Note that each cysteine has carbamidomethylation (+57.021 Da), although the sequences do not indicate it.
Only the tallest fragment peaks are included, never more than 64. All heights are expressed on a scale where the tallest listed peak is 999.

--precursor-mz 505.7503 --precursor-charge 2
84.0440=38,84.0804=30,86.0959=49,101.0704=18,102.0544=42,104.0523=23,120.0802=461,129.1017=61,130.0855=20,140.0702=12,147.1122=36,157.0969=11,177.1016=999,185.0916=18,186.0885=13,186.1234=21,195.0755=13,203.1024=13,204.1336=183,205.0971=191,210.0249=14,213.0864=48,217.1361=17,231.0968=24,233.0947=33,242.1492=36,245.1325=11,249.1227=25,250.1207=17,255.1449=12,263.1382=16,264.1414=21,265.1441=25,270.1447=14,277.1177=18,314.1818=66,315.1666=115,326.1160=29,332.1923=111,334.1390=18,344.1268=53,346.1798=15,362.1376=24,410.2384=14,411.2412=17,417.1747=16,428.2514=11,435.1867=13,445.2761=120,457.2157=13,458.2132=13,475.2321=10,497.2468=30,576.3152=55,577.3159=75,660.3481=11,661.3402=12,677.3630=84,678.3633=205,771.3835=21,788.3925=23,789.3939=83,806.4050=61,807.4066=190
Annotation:
mz,ion
147.1122,y1 +K
204.1336,y2 +G
332.1923,y3 +Q
445.2761,y4 +L
576.3152,y5 +M
677.3630,y6 +T
806.4050,y7 +E
205.0971,b2 +GF
334.1390,b3 +E
435.1867,b4 +T
129.1017,y1-H2O
130.0855,y1-NH3
186.1234,y2-H2O
314.1818,y3-H2O
315.1666,y3-NH3
428.2514,y4-NH3
788.3925,y7-H2O
417.1747,b4-H2O
177.1016,a2
186.0885,int. QG
203.1024,int. ET-CO
213.0864,int. ET-H2O
217.1361,int. ML-CO
231.0968,int. ET
233.0947,int. TM
242.1492,int. LQ
245.1325,int. ML
249.1227,int. FE-CO
277.1177,int. FE
344.1268,int. ETM-H2O
346.1798,int. TML
362.1376,int. ETM
84.0440,imm(E-H2O)
84.0804,imm(K-NH3)
86.0959,imm(L/I)
101.0704,imm(Q)
102.0544,imm(E)
104.0523,imm(M)
120.0802,imm(F)
Proposed peptide: GFETMLQGK
Conf.: secure, 99%
Calculated mass: 1009.4903 Da
Precursor mass error: -4.2 ppm
Backbone bonds with an ion: 7 of 8
Observed mass: 1009.486 Da
Order taken from the database: G1-F2

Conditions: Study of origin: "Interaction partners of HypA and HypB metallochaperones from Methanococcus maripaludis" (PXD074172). The sample under study is from Methanococcus maripaludis. The study identifies proteins that interact with the nickel metallochaperones HypA and HypB in the methanogen Methanococcus maripaludis. Strep-tagged HypA or HypB was overexpressed in M. maripaludis and affinity purified, and co-purifying proteins were identified by LC-MS/MS. Sample conditions: material: Strep-Tactin affinity-purified protein complexes. Cleaved with trypsin. MS instrument: Orbitrap Fusion Lumos.